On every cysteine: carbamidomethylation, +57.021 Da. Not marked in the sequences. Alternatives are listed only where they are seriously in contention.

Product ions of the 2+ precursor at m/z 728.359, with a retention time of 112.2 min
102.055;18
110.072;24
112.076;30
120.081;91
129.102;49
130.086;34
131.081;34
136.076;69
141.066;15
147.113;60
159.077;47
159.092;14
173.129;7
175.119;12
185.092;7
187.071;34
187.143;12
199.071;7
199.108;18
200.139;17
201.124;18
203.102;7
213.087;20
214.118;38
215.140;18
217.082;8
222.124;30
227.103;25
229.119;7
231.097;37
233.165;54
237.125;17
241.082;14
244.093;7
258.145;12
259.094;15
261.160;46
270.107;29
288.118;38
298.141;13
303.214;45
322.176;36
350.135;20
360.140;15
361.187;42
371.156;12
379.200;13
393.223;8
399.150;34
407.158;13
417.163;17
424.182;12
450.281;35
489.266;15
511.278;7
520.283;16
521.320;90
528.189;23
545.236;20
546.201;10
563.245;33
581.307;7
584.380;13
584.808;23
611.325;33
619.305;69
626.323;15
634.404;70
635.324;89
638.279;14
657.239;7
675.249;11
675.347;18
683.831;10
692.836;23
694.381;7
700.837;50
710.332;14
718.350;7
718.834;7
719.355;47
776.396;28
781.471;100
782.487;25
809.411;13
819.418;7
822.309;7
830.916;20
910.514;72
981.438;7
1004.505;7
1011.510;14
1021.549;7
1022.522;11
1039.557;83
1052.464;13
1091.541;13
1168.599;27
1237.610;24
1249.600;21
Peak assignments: {"y6": 781.471, "immonium F": 120.081, "y4": 521.320, "y10 2+": 635.324, "y8": 1039.557, "y7": 910.514, "y5": 634.404, "y1": 147.113, "int(FL-CO)": 233.165, "y1-H2O": 129.102, "a2": 159.077, "prec-H2O 2+": 719.355, "int(FL)": 261.160, "y2": 303.214, "b3": 288.118, "int(TE)": 231.097, "y3": 450.281, "b2": 187.071, "y1-NH3": 130.086, "b4-H2O": 399.150, "b3-H2O": 270.107, "y9": 1168.599, "b5-H2O": 528.189, "y9 2+": 584.808, "y11 2+": 692.836, "int(TE-H2O)": 213.087, "immonium E": 102.055, "b4": 417.163, "y8 2+": 520.283, "int(EE)": 259.094, "y10-H2O 2+": 626.323, "int(TEE)": 360.140, "int(EE-H2O)": 241.082, "y8-NH3": 1022.522, "b6": 675.249, "y11-H2O 2+": 683.831, "b5": 546.201, "int(DT)": 217.082, "y8-H2O 2+": 511.278, "y8-H2O": 1021.549, "b7": 822.309, "int(DT-H2O)": 199.071, "int(TE-CO)": 203.102, "b6-H2O": 657.239}
Leading candidate: ADTEEEFLAFRK (99%)
Source protein: Proliferation marker protein Ki-67 (MKI67, P46013) | Protein positions: 1762-1773 | Species: Homo sapiens | Neutral mass: 1454.703 Da | Order taken from the database: none

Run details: Origin (species): Homo sapiens. Conditions of this sample: material: colorectal tissue, microdissected cells (FFPE); clinical group: adenoma. The digest was prepared with trypsin. Frag. method: HCD.